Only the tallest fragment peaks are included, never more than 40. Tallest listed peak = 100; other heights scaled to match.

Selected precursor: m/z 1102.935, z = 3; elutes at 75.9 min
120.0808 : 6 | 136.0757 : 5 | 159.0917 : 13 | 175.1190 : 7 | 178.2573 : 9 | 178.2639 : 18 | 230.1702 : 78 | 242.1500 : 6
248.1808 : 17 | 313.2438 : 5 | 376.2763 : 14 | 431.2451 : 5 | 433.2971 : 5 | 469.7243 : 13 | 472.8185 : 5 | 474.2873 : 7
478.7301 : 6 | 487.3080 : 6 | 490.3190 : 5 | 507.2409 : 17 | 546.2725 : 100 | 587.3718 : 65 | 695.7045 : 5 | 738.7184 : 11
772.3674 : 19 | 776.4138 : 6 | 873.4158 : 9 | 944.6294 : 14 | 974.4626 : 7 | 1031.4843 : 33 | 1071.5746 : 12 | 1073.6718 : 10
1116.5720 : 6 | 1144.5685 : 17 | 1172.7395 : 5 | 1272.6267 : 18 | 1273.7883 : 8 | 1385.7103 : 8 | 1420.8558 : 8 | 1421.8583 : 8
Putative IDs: {"[TMT6plex]-GGSDPETTGIQIWSEVFTVEK[TMT6plex]PGGK[TMT6plex]": "99%"}
Calculated monoisotopic mass: 3305.7752 Da
Share of listed intensity explained: 78%
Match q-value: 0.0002
Neutral mass: 3305.783 Da
Order not shown by the fragments: G1-S3, P5-E6, W13-V16
Matched peaks:
m/z 120.0808: imm(F)
m/z 159.0917: imm(W)
m/z 230.1702: intact tag
m/z 242.1500: internal IQ
m/z 376.2763: y1
m/z 431.2451: b3
m/z 433.2971: y2
m/z 472.8185: y5^2
m/z 487.3080: internal EK[TMT6plex]
m/z 490.3190: y3
m/z 546.2725: b4
m/z 587.3718: y4
m/z 772.3674: b6
m/z 873.4158: b7
m/z 944.6294: y5
m/z 974.4626: b8
m/z 1031.4843: b9
m/z 1073.6718: y6
m/z 1116.5720: a10
m/z 1144.5685: b10
m/z 1172.7395: y7
m/z 1272.6267: b11
m/z 1273.7883: y8
m/z 1385.7103: b12
m/z 1420.8558: y9
m/z 1421.8583: y9 M+1

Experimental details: Source species: Cricetulus griseus. The sample: tmt channels: CHO-K1-IgG cells, CHL-YN-IgG cells, lung tissue (triplicates); fraction: 12. Enzyme used for proteolysis: trypsin. Acquisition details: instrument Orbitrap Fusion Lumos, fragmentation HCD.